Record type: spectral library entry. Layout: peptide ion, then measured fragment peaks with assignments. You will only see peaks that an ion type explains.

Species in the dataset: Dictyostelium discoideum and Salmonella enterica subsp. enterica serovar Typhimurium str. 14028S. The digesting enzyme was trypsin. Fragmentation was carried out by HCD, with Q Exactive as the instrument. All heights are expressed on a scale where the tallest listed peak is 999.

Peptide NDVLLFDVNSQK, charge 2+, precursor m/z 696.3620
101.07 33 imm. Q
120.08 93 imm. F
129.10 63 y1-H2O
130.09 45 y1-NH3
147.11 75 y1
185.16 45 internal VL-CO
187.11 32 internal DV-CO
199.18 36 internal LL-CO
202.08 145 a2
212.07 26 b2-H2O
213.05 30 b2-NH3
213.16 71 internal VL
215.10 47 internal DV
216.10 17 internal SQ
227.17 41 internal LL
230.08 761 b2
257.16 27 y2-H2O
258.14 41 y2-NH3
261.16 13 internal LF
263.10 13 internal FD
275.17 36 y2
301.15 99 a3
311.13 62 b3-H2O
312.12 93 b3-NH3
328.19 36 internal DVL
329.14 999 b3
362.20 110 y3
376.19 30 internal LFD
414.23 11 a4
425.20 37 b4-NH3
441.27 11 internal DVLL
442.23 140 b4
458.23 15 y4-H2O
459.22 43 y4-NH3
475.25 17 internal LFDV
476.25 146 y4
527.32 14 a5
555.31 15 b5
558.29 11 y5-NH3
575.31 160 y5
673.31 13 y6-NH3
690.34 186 y6
820.38 40 y7-NH3
837.41 457 y7
933.46 47 y8-NH3
950.49 407 y8
1046.54 32 y9-NH3
1063.57 344 y9
1162.64 53 y10
Estimated probability: 0.99

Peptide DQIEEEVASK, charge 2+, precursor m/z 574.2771
101.07 20 imm. Q
102.06 39 imm. E
129.10 195 y1-H2O
130.09 40 y1-NH3
147.11 119 y1
215.14 39 internal IE-CO
216.10 70 a2
226.08 133 b2-H2O
227.07 244 b2-NH3
234.14 179 y2
241.08 25 internal EE-H2O
243.13 41 internal IE
244.09 999 b2
259.09 41 internal EE
305.18 219 y3
340.15 26 b3-NH3
357.18 38 b3
370.12 27 internal EEE-H2O
372.17 20 internal IEE
388.13 41 internal EEE
404.25 112 y4
469.19 23 b4-NH3
487.20 33 internal EEEV
508.25 18 y9-NH3^2
533.29 104 y5
662.33 221 y6
773.36 124 y7-H2O
791.38 512 y7
904.46 407 y8
1015.50 35 y9-NH3
Estimated probability: 0.99

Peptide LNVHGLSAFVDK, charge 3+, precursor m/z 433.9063
110.07 614 imm. H
120.08 999 imm. F
129.10 607 y1-H2O
130.09 352 y1-NH3
147.11 643 y1
200.14 58 a2
211.11 49 b2-NH3
228.13 143 b2
244.13 120 y2-H2O
245.11 58 y2-NH3
254.64 59 y4^2
262.14 795 y2
294.15 42 internal VHG
351.18 201 internal NVH
361.21 441 y3
478.25 59 y9-H2O^2
487.26 836 y9^2
493.29 43 a5
504.25 58 b5-NH3
508.27 373 y4
521.28 113 b5
536.79 153 y10^2
579.31 194 y5
585.30 64 y11-NH3^2
593.81 195 y11^2
666.34 247 y6
703.38 54 b7-H2O
779.42 66 y7
836.45 509 y8
973.50 122 y9
Estimated probability: 0.99